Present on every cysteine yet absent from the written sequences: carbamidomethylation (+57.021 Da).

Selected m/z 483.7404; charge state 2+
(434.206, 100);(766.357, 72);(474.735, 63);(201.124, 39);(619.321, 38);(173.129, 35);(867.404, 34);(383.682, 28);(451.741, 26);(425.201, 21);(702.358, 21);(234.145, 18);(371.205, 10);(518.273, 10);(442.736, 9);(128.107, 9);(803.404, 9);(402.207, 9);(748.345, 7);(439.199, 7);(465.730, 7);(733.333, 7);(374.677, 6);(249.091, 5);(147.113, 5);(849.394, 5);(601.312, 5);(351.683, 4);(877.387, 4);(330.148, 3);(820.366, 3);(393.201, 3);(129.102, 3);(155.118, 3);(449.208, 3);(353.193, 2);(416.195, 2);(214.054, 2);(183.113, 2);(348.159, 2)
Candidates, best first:
- VTM(ox)TFHSK, probability 99%
Chemical formula: C42H67N11O13S; Calculated monoisotopic mass: 965.4641 Da; Mass error: +2.3 ppm; Matched intensity: 93%; Backbone bonds with an ion: 7 of 7; Taxon: Homo sapiens; Order not fixed by the main ion series: none
Peak annotations: y7++ (434.206); y6 (766.357); prec-H2O++ (474.735); b2 (201.124); y5 (619.321); a2 (173.129); y7 (867.404); y6++ (383.682); prec-CH4SO++ (451.741); y7-H2O++ (425.201); y6-CH4SO (702.358); y2 (234.145); y3 (371.205); y4 (518.273); y7-CH4SO (803.404); y7-CH4SO++ (402.207); y6-H2O (748.345); b6 (733.333); y6-H2O++ (374.677); int(TM(ox)) (249.091); y1 (147.113); y7-H2O (849.394); y5-H2O (601.312); y6-CH4SO++ (351.683); b3-H2O (330.148); b7 (820.366); y1-H2O (129.102); b4 (449.208); y3-H2O (353.193); b2-H2O (183.113); b3 (348.159)

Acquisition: Sample: Homo sapiens. enzyme=trypsin. The experiment used HCD for fragmentation.